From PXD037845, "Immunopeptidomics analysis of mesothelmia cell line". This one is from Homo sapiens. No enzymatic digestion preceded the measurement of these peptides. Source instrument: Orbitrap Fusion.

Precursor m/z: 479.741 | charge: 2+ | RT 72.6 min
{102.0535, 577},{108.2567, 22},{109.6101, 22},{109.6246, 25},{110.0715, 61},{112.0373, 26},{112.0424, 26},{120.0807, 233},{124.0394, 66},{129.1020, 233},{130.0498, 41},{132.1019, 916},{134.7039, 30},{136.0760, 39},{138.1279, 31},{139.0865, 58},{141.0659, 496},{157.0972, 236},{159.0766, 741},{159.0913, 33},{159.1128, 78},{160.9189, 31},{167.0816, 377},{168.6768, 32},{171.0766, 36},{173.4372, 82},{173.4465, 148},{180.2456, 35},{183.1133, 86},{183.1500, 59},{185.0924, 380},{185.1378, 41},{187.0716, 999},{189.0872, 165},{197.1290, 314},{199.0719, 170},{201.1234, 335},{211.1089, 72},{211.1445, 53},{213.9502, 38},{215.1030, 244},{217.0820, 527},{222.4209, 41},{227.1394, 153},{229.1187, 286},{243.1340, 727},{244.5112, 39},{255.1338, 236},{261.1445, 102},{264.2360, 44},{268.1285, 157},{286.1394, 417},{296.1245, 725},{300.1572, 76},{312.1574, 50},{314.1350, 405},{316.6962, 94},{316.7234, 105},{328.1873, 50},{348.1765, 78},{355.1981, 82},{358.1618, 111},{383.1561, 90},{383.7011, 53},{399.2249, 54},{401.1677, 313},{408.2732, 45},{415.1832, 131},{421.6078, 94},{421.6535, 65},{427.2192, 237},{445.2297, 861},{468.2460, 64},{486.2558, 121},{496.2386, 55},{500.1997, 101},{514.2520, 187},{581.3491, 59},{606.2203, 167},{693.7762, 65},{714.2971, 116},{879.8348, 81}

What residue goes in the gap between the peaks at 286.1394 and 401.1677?
Subtraction gives 115.0283, which matches the residue mass of aspartate (D) (115.0269).

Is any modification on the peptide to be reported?
No reportable modification.

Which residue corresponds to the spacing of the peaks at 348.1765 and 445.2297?
Between the peaks lies a gap of 97.0532, matching proline (P), for which the residue mass is 97.0528.

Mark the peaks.
132.1019 (y1) | 261.1445 (y2) | 348.1765 (y3) | 445.2297 (y4) | 187.0716 (b2) | 286.1394 (b3) | 401.1677 (b4) | 514.2520 (b5) | 243.1340 (y2-H2O) | 427.2192 (y4-H2O) | 268.1285 (b3-H2O) | 383.1561 (b4-H2O) | 496.2386 (b5-H2O) | 159.0766 (a2) | 486.2558 (a5) | 296.1245 (int(PSE-H2O)) | 314.1350 (int(PSE)) | 328.1873 (int(VDL)) | 102.0535 (imm. E)

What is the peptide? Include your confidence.
GEVDLPSEL
Reliability: firm, 99%
Other possibilities: none close

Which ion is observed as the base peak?
The m/z 187.0716 peak is b2, meaning the first 2 residues (GE), charge 1+.

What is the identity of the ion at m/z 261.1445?
m/z 261.1445: y2, the last 2 residues (EL), charge 1+.

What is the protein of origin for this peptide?
Triple functional domain protein (TRIO, O75962), residues 469 to 477.